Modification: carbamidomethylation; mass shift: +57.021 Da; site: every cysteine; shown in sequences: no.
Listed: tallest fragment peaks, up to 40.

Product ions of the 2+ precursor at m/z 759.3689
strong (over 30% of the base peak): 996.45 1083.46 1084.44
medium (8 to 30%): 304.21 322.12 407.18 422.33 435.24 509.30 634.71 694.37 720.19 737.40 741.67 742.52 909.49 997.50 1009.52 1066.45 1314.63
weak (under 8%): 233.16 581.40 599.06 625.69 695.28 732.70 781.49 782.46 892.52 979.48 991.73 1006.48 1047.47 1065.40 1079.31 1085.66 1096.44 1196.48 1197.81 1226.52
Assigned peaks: 422.33 y4 | 509.30 y5 | 694.37 y7 | 781.49 y8 | 909.49 y9 | 996.45 y10 | 1083.46 y11 | 1196.48 y12 | 599.06 y12++ | 634.71 y13++ | 322.12 b3 | 435.24 b4 | 737.40 b7 | 1009.52 b10 | 1096.44 b11 | 1314.63 b13 | 892.52 y9-NH3 | 979.48 y10-NH3 | 1065.40 y11-H2O | 1066.45 y11-NH3 | 233.16 b2-H2O | 304.21 b3-H2O | 1226.52 b12-NH3 | 407.18 a4 | 581.40 a6 | 695.28 y7 iso1 | 997.50 y10 iso1 | 1084.44 y11 iso1
First choice: YSAISSQSNASFAGK (prob. 99%)
Chemical formula: C65H100N18O24
Precursor error: +4.9 ppm
Explained intensity: 79%
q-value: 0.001
Source protein: Peptidase T, putative (Tb07.2F2.590, Q57VI4)
Measured neutral mass: 1516.723 Da

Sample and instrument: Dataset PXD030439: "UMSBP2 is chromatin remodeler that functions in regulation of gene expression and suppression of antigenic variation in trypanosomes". Species sampled: Trypanosoma brucei. The study examines whether the Trypanosoma brucei zinc-finger protein UMSBP2 acts as a chromatin remodeler. Proteins binding UMSBP2 were captured from cell lysate on an affinity column carrying UMSBP2, eluted with high salt, separated by SDS-PAGE, and gel bands were identified by LC-MS/MS. Proteins were subjected to digestion with trypsin. Data were collected with CID fragmentation on LTQ Orbitrap. Fragment masses are of low resolution, good to about 0.5 m/z.